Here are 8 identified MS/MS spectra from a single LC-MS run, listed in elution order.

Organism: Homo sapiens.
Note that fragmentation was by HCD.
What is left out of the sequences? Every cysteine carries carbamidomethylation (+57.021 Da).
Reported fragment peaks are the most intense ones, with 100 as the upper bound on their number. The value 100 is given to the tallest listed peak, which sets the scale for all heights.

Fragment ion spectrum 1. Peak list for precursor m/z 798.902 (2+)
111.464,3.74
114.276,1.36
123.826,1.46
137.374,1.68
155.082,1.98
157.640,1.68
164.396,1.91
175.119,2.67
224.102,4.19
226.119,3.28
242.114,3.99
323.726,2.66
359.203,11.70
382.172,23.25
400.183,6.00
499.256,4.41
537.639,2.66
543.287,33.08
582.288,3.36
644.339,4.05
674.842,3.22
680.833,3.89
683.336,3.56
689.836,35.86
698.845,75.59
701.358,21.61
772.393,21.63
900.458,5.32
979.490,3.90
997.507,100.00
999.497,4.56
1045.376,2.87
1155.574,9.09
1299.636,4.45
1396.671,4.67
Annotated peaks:
155.08: int PG
175.12: y1
224.10: int SPG-H2O
226.12: int PQ
242.11: int SPG
359.20: y3
400.18: int PGSGT
499.26: b6
543.29: y5
582.29: b7-H2O
644.34: y6
683.34: y7-H2O
689.84: y15-H2O++
698.85: y15++
701.36: y7
772.39: y8
900.46: y9
979.49: y10-H2O
997.51: y10
1155.57: y12
1299.64: y14
1396.67: y15
Shortlist:
#1 LSPGSGTPQAGTPSPSR | 0.99

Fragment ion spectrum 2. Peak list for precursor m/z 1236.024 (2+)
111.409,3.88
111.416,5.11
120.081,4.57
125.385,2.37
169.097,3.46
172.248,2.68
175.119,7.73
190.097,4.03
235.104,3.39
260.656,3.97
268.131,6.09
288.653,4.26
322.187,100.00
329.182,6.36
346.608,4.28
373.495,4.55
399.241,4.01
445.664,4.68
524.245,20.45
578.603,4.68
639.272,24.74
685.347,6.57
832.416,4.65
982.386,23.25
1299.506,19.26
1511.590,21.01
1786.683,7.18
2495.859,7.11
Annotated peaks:
120.08: imm F
169.10: int AP
175.12: y1
322.19: y2
329.18: b3
524.25: y4
639.27: y5
685.35: b7
982.39: y9
1299.51: y12
1511.59: y14
1786.68: y17
Shortlist:
#1 KEAPSTASSTPDSTEGGNDDSDFR | 0.90

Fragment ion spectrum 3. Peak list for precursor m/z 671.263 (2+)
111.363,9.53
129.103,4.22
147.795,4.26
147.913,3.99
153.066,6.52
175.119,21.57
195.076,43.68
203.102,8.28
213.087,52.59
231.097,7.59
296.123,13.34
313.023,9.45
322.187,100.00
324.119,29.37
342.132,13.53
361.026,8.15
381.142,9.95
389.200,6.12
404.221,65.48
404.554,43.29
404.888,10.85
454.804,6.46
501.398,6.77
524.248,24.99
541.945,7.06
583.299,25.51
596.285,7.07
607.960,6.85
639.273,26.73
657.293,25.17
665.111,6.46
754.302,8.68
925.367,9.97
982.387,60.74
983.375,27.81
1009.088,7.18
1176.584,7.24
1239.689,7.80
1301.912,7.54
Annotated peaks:
175.12: y1
203.10: a2
213.09: b2-H2O
231.10: b2
322.19: y2
342.13: b3-H2O
524.25: y4
639.27: y5
754.30: y6
925.37: y8
982.39: y9
Shortlist:
#1 (ac)-STEGGNDDSDFR | 0.99

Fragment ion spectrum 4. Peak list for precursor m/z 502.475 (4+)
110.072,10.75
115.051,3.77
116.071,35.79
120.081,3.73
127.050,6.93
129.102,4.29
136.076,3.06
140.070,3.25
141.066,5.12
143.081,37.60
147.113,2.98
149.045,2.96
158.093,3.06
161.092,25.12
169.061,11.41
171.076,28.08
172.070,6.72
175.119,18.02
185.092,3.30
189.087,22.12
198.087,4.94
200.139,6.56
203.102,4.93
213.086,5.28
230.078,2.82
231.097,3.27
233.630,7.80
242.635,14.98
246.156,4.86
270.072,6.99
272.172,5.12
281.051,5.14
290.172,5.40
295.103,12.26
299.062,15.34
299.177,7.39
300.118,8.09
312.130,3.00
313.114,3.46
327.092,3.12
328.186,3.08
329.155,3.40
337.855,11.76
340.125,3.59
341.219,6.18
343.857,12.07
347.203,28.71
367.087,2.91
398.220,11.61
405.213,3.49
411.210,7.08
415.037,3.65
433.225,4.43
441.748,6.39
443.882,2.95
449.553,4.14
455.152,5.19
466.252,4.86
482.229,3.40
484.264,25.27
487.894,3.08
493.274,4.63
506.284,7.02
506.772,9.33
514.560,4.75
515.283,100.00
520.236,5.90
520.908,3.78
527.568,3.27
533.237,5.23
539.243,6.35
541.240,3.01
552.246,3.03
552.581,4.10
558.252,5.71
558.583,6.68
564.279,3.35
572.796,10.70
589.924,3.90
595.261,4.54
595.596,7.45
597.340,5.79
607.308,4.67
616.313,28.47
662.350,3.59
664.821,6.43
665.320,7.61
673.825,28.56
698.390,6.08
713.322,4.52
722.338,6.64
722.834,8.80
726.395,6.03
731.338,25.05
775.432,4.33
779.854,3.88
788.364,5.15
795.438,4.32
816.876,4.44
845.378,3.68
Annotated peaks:
110.07: imm H
115.05: int GG
120.08: imm F
158.09: y1-NH3
161.09: a2
171.08: b2-H2O
172.07: int GN
175.12: y1
189.09: b2
203.10: int TE-CO
213.09: int TE-H2O
230.08: int ND
231.10: int TE
233.63: y4-H2O++
242.64: y4++
246.16: y2
290.17: y5-H2O++
299.18: y5++
300.12: b3-H2O
343.86: y8+++
347.20: y3
411.21: y10+++
441.75: y7++
449.55: y11+++
466.25: y4-H2O
484.26: y4
487.89: y12+++
506.77: y8-NH3++
515.28: y8++
564.28: y9-NH3++
572.80: y9++
607.31: y10-H2O++
616.31: y10++
664.82: y11-H2O++
665.32: y11-H2O++ 13C
673.83: y11++
722.34: y12-H2O++
722.83: y12-H2O++ 13C
726.40: y6
731.34: y12++
779.85: y13-NH3++
788.36: y13++
816.88: y14++
845.38: y15++
Shortlist:
#1 STEGGNDDSDFRELHTAR | 0.99

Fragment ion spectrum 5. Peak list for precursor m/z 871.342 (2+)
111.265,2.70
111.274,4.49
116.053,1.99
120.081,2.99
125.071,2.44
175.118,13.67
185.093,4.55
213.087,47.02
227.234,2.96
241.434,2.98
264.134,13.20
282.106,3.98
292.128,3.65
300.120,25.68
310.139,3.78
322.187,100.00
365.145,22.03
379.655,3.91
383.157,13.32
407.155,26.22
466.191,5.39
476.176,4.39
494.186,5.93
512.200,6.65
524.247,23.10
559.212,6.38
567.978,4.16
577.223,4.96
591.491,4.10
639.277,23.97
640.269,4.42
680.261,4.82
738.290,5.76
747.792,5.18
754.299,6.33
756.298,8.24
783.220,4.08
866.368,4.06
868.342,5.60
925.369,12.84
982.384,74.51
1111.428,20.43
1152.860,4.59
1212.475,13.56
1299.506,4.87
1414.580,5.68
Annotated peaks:
120.08: imm F
175.12: y1
213.09: b2-H2O
282.11: int PDS-H2O
300.12: int PDS
310.14: b3-H2O
322.19: y2
512.20: b5-H2O
524.25: y4
639.28: y5
754.30: y6
756.30: y14++
868.34: y7
925.37: y8
982.38: y9
1111.43: y10
1212.48: y11
1299.51: y12
Shortlist:
#1 (ac)-STPDSTEGGNDDSDFR | 0.99

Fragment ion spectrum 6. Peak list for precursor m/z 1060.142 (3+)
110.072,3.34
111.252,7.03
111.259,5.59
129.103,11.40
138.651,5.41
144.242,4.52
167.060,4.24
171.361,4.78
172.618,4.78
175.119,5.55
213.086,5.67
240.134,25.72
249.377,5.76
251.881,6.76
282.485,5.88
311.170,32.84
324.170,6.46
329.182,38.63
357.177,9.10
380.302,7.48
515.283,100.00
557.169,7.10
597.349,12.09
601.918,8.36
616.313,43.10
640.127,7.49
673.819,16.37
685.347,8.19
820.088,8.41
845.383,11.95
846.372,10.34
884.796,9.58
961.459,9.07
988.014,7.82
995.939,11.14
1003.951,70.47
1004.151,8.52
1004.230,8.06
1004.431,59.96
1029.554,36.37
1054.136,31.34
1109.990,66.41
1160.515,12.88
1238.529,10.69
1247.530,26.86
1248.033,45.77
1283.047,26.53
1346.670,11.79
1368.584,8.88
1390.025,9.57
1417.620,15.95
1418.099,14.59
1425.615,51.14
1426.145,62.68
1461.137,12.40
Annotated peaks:
110.07: imm H
175.12: y1
213.09: int PD
240.13: b2-H2O
311.17: b3-H2O
329.18: b3
357.18: int APST
515.28: y8++
597.35: y5
616.31: y10++
673.82: y11++
685.35: b7
845.38: y15++
1003.95: y18++
1029.55: y8
1054.14: parent-H2O+++
1109.99: y20++
1160.52: y21++
1238.53: y23-H2O++
1247.53: y23++
1248.03: y23++ 13C
1283.05: y24++
1346.67: y11
1368.58: y26-NH3++
1425.62: y27++
1461.14: y28++
Shortlist:
#1 KEAPSTASSTPDSTEGGNDDSDFRELHTAR | 0.90

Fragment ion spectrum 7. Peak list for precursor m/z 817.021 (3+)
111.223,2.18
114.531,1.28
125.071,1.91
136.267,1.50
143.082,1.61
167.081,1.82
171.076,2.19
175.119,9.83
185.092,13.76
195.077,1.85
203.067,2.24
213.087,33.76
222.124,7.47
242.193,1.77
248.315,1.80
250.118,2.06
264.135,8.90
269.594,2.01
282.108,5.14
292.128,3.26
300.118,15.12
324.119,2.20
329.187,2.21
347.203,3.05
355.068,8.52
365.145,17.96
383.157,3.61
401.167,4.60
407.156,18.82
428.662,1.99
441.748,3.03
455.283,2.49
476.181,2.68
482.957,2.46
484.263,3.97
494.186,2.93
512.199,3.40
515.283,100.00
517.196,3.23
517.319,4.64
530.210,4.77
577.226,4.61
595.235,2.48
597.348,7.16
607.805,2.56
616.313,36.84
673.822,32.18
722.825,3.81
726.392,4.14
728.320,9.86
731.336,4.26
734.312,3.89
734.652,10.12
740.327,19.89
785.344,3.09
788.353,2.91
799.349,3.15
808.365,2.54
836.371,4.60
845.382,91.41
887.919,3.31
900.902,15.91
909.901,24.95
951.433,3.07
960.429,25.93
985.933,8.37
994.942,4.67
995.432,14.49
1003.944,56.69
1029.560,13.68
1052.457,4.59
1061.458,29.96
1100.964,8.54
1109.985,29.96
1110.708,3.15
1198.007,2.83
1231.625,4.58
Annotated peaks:
175.12: y1
203.07: int DS
213.09: b2-H2O
282.11: int PDS-H2O
300.12: int PDS
347.20: y3
401.17: int TPDS
441.75: y7++
484.26: y4
512.20: b5-H2O
515.28: y8++
530.21: b5
597.35: y5
607.81: y10-NH3++
616.31: y10++
673.82: y11++
722.83: y12-NH3++
726.39: y6
731.34: y12++
740.33: y20+++
808.37: y14-NH3++
836.37: y15-H2O++
845.38: y15++
900.90: y16-H2O++
909.90: y16++
960.43: y17++
994.94: y18-H2O++
995.43: y18-NH3++
1003.94: y18++
1029.56: y8
1052.46: y19-H2O++
1061.46: y19++
1109.99: y20++
1231.63: y10
Shortlist:
#1 (ac)-STPDSTEGGNDDSDFRELHTAR | 0.99

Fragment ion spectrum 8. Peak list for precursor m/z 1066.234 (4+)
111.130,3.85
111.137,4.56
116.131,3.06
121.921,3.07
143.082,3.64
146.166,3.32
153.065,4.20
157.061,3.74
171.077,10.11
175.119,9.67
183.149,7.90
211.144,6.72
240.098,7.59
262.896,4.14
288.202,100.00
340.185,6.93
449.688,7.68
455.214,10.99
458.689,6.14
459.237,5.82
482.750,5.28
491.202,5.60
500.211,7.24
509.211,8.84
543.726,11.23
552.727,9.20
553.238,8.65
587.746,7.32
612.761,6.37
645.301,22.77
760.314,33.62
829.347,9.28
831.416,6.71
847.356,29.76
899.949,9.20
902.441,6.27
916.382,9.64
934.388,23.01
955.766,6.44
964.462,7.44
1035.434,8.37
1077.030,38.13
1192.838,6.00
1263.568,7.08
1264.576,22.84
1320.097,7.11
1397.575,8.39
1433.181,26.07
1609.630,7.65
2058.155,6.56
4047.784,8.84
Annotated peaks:
175.12: y1
183.15: int PL-CO
211.14: int PL
288.20: y2
340.19: int PLE
455.21: int PLED
458.69: b10-H2O++
459.24: b5
509.21: b11-H2O++
552.73: b12-H2O++
645.30: b7
760.31: b8
829.35: b9-H2O
831.42: y7
847.36: b9
899.95: y16++
902.44: y8
916.38: b10-H2O
934.39: b10
955.77: y25+++
964.46: y17++
1035.43: b11
1077.03: y19++
1263.57: y22++
1397.58: b15
1433.18: y25++
Shortlist:
#1 RGTGSGEDSSTSSSTPLEDEEPQEPNRLETGEAGEELDLR | 0.90